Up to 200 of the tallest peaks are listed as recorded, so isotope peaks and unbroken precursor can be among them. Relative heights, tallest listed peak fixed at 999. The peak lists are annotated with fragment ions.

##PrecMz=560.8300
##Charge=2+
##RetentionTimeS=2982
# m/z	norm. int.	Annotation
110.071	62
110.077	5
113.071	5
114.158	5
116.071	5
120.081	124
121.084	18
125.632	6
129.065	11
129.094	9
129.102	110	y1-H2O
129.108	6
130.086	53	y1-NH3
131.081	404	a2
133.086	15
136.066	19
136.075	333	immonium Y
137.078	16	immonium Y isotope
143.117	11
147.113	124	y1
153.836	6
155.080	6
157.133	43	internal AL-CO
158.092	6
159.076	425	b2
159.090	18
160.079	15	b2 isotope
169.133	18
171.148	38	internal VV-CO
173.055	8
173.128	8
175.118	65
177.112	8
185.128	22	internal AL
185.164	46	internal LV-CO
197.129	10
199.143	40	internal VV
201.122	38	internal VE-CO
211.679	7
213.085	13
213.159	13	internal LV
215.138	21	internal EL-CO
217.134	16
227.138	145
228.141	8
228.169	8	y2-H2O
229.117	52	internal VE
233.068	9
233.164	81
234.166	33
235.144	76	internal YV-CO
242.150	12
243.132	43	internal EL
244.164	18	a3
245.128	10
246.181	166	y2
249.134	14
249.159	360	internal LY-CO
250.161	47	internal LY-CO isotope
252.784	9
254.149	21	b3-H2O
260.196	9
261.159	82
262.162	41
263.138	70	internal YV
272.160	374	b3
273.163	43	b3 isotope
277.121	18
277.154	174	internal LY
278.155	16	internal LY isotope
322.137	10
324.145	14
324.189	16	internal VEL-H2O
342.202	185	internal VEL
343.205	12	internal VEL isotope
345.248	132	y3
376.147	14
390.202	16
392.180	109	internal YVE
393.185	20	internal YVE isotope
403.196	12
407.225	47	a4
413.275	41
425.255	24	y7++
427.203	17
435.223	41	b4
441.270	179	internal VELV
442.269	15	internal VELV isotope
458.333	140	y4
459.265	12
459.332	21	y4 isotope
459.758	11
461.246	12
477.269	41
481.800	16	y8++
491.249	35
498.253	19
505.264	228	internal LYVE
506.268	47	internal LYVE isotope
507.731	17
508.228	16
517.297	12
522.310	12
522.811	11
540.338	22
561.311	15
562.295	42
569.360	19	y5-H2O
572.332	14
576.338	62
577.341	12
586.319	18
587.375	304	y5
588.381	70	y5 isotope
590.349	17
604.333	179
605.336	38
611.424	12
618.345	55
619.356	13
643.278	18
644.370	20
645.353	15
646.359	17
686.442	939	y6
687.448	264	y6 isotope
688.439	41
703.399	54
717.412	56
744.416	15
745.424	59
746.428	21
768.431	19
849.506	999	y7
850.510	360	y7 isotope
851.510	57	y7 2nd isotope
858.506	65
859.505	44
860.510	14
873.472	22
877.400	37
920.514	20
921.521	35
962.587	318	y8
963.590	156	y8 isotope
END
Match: SALYVELVVK [fairly high]
Modified residues: none | Elemental formula: C53H89N11O15 | Theoretical neutral mass: 1119.6540 Da | Precursor error: -7.6 ppm | Matched intensity: 77% | Precursor neutral mass: 1119.645 Da | Order not fixed by the main ion series: S1-A2

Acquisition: This sample is of Homo sapiens origin. Fragmented by HCD.